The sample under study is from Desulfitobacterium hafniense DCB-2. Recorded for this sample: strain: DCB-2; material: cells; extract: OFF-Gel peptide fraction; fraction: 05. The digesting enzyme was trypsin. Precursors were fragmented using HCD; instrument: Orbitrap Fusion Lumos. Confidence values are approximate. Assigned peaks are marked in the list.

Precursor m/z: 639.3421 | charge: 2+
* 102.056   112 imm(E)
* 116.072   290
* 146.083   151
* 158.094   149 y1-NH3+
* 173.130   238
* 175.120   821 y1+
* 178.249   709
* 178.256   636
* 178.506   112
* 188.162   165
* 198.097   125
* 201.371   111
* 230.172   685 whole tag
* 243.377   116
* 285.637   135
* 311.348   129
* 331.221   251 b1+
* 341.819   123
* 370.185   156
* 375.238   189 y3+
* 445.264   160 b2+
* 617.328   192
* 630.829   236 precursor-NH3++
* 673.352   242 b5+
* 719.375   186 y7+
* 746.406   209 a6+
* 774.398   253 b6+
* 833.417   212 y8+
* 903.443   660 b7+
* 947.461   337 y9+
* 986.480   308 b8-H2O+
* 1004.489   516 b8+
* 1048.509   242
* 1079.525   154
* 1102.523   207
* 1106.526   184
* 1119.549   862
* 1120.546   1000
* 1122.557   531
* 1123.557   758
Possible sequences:
1. (+229.16)-TNNGGTETVR	99%
PTMs: a TMT 6/10/11-plex tag on the N-terminus
Formula: C48[13C]4H89N16[15N]O20
Precursor mass error: +9.6 ppm
Share of listed intensity explained: 43%
Bonds covered: 8 of 9
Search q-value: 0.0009
Protein: GerMN domain-containing protein (Dhaf_0896, B8FY72)
Residues: 87-96
Protein's organism: Desulfitobacterium hafniense